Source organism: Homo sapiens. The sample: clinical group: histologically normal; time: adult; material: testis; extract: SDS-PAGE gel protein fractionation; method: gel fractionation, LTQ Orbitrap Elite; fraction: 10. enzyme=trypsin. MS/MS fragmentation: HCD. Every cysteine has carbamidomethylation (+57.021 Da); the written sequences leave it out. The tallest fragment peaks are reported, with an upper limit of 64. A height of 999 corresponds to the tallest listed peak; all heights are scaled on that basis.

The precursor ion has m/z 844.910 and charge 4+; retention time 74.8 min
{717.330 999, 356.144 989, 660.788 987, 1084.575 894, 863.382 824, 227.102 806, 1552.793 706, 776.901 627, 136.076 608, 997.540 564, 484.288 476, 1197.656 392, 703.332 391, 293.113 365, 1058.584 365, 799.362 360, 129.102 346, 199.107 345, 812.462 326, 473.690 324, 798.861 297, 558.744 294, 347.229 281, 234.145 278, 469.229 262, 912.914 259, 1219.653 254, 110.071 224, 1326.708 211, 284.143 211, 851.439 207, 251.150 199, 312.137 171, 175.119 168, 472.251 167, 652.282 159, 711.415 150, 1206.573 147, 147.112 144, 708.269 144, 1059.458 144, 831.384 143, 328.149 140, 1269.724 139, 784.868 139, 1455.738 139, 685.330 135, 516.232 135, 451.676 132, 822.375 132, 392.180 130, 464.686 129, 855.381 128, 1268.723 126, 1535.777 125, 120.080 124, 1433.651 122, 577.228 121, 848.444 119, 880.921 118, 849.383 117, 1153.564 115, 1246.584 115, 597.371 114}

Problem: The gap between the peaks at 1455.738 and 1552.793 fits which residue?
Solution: The interval measures 97.055 and matches proline (P), residue mass 97.053.

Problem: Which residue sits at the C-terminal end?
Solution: Lysine, i.e. K.

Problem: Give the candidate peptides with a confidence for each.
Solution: KM(ox)GEDMHTIGFGIYEVPEELSGQTNIHLSK
Estimated confidence: 0.85
Also possible: KMGEDM(ox)HTIGFGIYEVPEELSGQTNIHLSK [0.10]

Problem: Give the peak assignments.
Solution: 110.07 is immonium H, 120.08 is immonium F, 129.10 is y1-18, 136.08 is immonium Y, 147.11 is y1, 199.11 is int(PE-28), 227.10 is int(PE), 234.15 is y2, 251.15 is int(IH), 293.11 is int(YE), 347.23 is y3, 356.14 is int(PEE), 392.18 is int(YEV), 464.69 is b8-18^2+, 469.23 is int(PEEL), 473.69 is b8^2+, 484.29 is y4, 558.74 is b10^2+, 577.23 is b5, 597.37 is y5, 660.79 is b12^2+, 708.27 is b6, 711.42 is y6, 717.33 is b13^2+, 776.90 is y14^2+, 798.86 is b14^2+, 799.36 is b14^2+ iso1, 812.46 is y7, 863.38 is b15^2+, 912.91 is b16^2+, 997.54 is y9, 1059.46 is b9, 1084.58 is y10, 1197.66 is y11, 1326.71 is y12, 1433.65 is b13, 1455.74 is y13, 1535.78 is y14-17, 1552.79 is y14

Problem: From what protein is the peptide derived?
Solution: Calpain-2 catalytic subunit (CAPN2, P17655), residues 421 to 450.

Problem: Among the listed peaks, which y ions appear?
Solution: y1, y2, y3, y4, y5, y6, y7, y9, y10, y11, y12, y13 and y14.

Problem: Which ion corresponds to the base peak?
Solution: The ion at m/z 717.330 is b13^2+, corresponding to the first 13 residues (KMGEDMHTIGFGI), charge 2+.